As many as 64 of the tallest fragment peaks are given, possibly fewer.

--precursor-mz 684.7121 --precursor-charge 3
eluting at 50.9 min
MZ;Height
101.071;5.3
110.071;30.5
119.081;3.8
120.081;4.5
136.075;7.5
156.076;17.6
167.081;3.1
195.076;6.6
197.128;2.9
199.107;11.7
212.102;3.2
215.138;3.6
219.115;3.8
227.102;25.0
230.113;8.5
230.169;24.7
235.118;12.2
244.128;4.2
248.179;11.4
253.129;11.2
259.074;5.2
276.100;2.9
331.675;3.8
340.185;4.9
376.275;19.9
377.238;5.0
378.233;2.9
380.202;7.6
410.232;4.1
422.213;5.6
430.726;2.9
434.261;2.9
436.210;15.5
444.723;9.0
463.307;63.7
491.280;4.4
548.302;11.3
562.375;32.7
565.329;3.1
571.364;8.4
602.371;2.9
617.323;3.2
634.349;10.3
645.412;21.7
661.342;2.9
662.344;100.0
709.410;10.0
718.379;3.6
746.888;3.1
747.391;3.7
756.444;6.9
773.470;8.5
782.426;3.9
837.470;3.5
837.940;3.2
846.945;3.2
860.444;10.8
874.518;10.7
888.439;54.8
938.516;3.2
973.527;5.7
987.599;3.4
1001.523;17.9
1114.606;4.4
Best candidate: (tmt)-FGGGNPELLTQM(ox)VSK(tmt)
Chance of being right: 0.99
Competing matches: n/a
Mods: a TMT 6/10/11-plex tag on the N-terminus, oxidation on M12 and a TMT 6/10/11-plex tag on K15
Monoisotopic mass: 2051.1127 Da
Precursor error: +0.9 ppm
Intensity explained: 70%
Cleavages seen: 13 of 14
Source protein: Trifunctional enzyme subunit alpha, mitochondrial (HADHA, P40939)
Location: 611-625
Precursor neutral mass: 2051.114 Da
Residues the ladder does not order: P6-E7
Annotation: 376.28 (y1 +K(tmt)), 463.31 (y2 +S), 562.38 (y3 +V), 709.41 (y4 +M(ox)), 837.47 (y5 +Q), 938.52 (y6 +T), 377.24 (b1 +(tmt)-F), 434.26 (b2 +G), 491.28 (b3 +G), 548.30 (b4 +G), 662.34 (b5 +N), 888.44 (b7 +PE), 1001.52 (b8 +L), 1114.61 (b9 +L), 645.41 (y4-64), 773.47 (y5-64), 410.23 (y5-18^2), 874.52 (y6-64), 987.60 (y7-64), 634.35 (a5), 860.44 (a7), 973.53 (a8), 197.13 (internal LT-18), 199.11 (internal PE-28), 212.10 (internal NP), 215.14 (internal LT), 227.10 (internal PE), 230.11 (internal TQ), 276.10 (internal QM(ox)), 340.19 (internal PEL), 101.07 (immonium Q), 120.08 (immonium F), 230.17 (tag ion)

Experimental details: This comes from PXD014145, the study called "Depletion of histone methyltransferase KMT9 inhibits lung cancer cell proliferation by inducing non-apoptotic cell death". The biological material was derived from Homo sapiens. Sample conditions: strain: A549; material: cells; time: 3 days after transfection; medium: DMEM with 10% fetal calf serum; mixed conditions: siControl and siKMT9alpha knock-down, 4 replicates each. Digestion enzyme: trypsin. The instrument in this experiment was Q Exactive; ions were fragmented by HCD.